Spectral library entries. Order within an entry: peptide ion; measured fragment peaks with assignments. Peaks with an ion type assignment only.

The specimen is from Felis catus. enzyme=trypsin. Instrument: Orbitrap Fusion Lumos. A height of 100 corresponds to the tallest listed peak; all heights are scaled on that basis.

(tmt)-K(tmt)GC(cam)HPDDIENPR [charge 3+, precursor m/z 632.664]
- mass:110.071, i:44.0, ion:immonium H
- mass:175.118, i:44.8, ion:y1
- mass:230.170, i:68.3, ion:cleaved tag
- mass:255.145, i:25.3, ion:y2-17
- mass:402.742, i:33.8, ion:b3^2
- mass:471.272, i:30.6, ion:b4^2
- mass:577.312, i:46.2, ion:b6^2
- mass:628.341, i:43.0, ion:y5
- mass:634.827, i:77.1, ion:b7^2
- mass:691.369, i:26.3, ion:b8^2
- mass:743.370, i:37.6, ion:y6
- mass:955.446, i:100.0, ion:y8
ID confidence: very high

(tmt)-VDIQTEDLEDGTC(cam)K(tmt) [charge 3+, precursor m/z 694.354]
- mass:101.070, i:6.6, ion:immonium Q
- mass:102.055, i:6.0, ion:immonium E
- mass:230.169, i:83.0, ion:cleaved tag
- mass:268.656, i:7.2, ion:y2^2
- mass:346.123, i:27.4, ion:int(TED)
- mass:376.274, i:53.2, ion:y1
- mass:444.263, i:40.8, ion:b2
- mass:536.303, i:48.2, ion:y2
- mass:557.347, i:38.1, ion:b3
- mass:637.350, i:11.7, ion:y3
- mass:676.363, i:18.4, ion:y4-18
- mass:685.403, i:77.4, ion:b4
- mass:768.438, i:10.6, ion:b5-18
- mass:786.451, i:18.4, ion:b5
- mass:791.385, i:9.4, ion:y5-18
- mass:809.398, i:37.4, ion:y5
- mass:915.488, i:11.5, ion:b6
- mass:920.428, i:20.5, ion:y6-18
- mass:938.442, i:14.7, ion:y6
- mass:1030.518, i:100.0, ion:b7
- mass:1143.598, i:10.9, ion:b8
ID confidence: very high

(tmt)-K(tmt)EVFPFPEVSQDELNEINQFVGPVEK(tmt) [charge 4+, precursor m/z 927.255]
- mass:120.080, i:5.6, ion:immonium F
- mass:155.081, i:3.5, ion:int(GP)
- mass:169.133, i:4.4, ion:int(PV-28)
- mass:197.128, i:3.6, ion:int(PV)
- mass:216.097, i:4.8, ion:int(SQ)
- mass:227.102, i:6.5, ion:int(PE)
- mass:228.134, i:4.5, ion:int(LN)
- mass:230.169, i:11.8, ion:cleaved tag
- mass:243.108, i:9.6, ion:int(NQ)
- mass:244.092, i:10.4, ion:int(QD)
- mass:245.076, i:5.0, ion:int(DE)
- mass:326.170, i:5.9, ion:int(PEV)
- mass:331.124, i:5.3, ion:int(SQD)
- mass:339.166, i:4.3, ion:int(ELN-18)
- mass:351.223, i:8.3, ion:y4^2
- mass:357.176, i:5.8, ion:int(ELN)
- mass:358.738, i:4.6, ion:b2^2
- mass:376.275, i:24.0, ion:y1
- mass:390.176, i:5.9, ion:int(NQF)
- mass:408.272, i:5.5, ion:b3^2
- mass:481.807, i:19.1, ion:b4^2
- mass:505.317, i:31.1, ion:y2
- mass:530.333, i:9.1, ion:b5^2
- mass:587.427, i:3.6, ion:b1
- mass:603.867, i:47.7, ion:b6^2
- mass:656.287, i:3.9, ion:int(PEVSQD)
- mass:701.438, i:41.4, ion:y4
- mass:716.470, i:7.5, ion:b2
- mass:716.914, i:49.0, ion:b8^2
- mass:758.459, i:100.0, ion:y5
- mass:766.448, i:39.7, ion:b9^2
- mass:800.959, i:5.9, ion:b10-18^2
- mass:809.964, i:12.5, ion:b10^2
- mass:815.537, i:13.4, ion:b3
- mass:857.527, i:40.6, ion:y6
- mass:864.988, i:4.5, ion:b11-18^2
- mass:865.489, i:5.8, ion:b11-18^2 M+1
- mass:873.993, i:7.8, ion:b11^2
- mass:931.506, i:22.8, ion:b12^2
- mass:934.611, i:4.6, ion:a4
- mass:962.605, i:27.9, ion:b4
- mass:996.027, i:30.7, ion:b13^2
- mass:996.529, i:46.9, ion:b13^2 M+1
- mass:1004.595, i:16.1, ion:y7
- mass:1052.570, i:9.1, ion:b14^2
- mass:1053.071, i:14.4, ion:b14^2 M+1
- mass:1109.591, i:6.2, ion:b15^2
- mass:1110.092, i:11.5, ion:b15^2 M+1
- mass:1174.112, i:10.4, ion:b16^2
- mass:1174.612, i:20.1, ion:b16^2 M+1
- mass:1178.730, i:5.6, ion:a6
- mass:1206.724, i:20.8, ion:b6
- mass:1246.696, i:7.7, ion:y9
ID confidence: very high

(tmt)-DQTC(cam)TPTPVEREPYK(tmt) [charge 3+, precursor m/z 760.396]
- mass:230.169, i:82.6, ion:cleaved tag
- mass:345.195, i:73.5, ion:b1
- mass:376.274, i:50.7, ion:y1
- mass:461.269, i:51.8, ion:y5^2
- mass:473.252, i:41.9, ion:b2
- mass:636.389, i:100.0, ion:y3
- mass:722.902, i:64.2, ion:y10^2
- mass:754.388, i:88.7, ion:precursor-18^3
- mass:757.868, i:57.7, ion:b11^2
- mass:765.430, i:35.1, ion:y4
- mass:822.396, i:44.6, ion:b12^2
- mass:835.376, i:77.9, ion:b5
- mass:853.436, i:35.7, ion:y12^2
- mass:903.961, i:41.5, ion:y13^2
- mass:967.992, i:72.1, ion:y14^2
- mass:1033.475, i:23.4, ion:b7
ID confidence: very high